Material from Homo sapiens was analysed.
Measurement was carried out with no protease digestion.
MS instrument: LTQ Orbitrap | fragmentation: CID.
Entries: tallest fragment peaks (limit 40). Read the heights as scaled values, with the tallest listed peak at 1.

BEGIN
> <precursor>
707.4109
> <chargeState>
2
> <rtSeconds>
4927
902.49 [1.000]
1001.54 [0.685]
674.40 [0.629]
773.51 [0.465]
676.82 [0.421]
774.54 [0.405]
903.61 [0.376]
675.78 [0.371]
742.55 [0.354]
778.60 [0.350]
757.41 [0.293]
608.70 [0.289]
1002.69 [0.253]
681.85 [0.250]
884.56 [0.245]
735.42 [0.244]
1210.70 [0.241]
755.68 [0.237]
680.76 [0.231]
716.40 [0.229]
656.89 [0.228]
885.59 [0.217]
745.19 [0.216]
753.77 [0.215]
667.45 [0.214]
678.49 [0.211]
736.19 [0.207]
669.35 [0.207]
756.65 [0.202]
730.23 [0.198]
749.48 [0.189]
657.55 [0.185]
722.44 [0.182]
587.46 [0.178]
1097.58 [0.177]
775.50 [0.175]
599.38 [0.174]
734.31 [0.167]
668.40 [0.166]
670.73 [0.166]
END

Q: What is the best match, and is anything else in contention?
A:
1. TPTLVEVSRNLGK | confident, 98%

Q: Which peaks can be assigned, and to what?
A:
| m/z | ion |
|---|---|
| 674.40 | y6 |
| 902.49 | y8 |
| 1001.54 | y9 |
| 656.89 | y12++ |
| 1097.58 | b10 |
| 1210.70 | b11 |

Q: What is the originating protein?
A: Albumin (ALB, P02768), residues 444 to 456.

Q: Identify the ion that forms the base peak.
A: The m/z 902.49 peak is y8, meaning the last 8 residues (EVSRNLGK), charge 1+.